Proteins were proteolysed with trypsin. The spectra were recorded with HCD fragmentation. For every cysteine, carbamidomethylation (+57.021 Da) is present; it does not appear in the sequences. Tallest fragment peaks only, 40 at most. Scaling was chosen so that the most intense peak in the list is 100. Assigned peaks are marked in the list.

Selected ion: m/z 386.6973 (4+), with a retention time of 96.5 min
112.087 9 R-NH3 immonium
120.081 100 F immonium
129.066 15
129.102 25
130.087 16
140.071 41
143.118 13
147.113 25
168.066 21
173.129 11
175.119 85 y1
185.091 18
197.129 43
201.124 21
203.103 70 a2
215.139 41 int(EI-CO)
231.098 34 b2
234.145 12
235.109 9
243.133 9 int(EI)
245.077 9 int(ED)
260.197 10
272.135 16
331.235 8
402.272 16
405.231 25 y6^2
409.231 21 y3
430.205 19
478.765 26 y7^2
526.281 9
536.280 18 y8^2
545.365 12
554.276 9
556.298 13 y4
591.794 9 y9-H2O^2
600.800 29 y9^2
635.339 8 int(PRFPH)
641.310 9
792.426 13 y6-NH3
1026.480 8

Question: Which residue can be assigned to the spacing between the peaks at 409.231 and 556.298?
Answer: They sit 147.067 apart, and that matches phenylalanine (F) (residue mass 147.068).

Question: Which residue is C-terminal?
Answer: R (arginine).

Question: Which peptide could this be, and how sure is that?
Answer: TEIEDFPRFPHR [99%]

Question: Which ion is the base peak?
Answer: The ion F immonium accounts for m/z 120.081: the immonium ion of phenylalanine.

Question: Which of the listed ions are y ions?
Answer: y1, y3, y4, y6, y7, y8 and y9.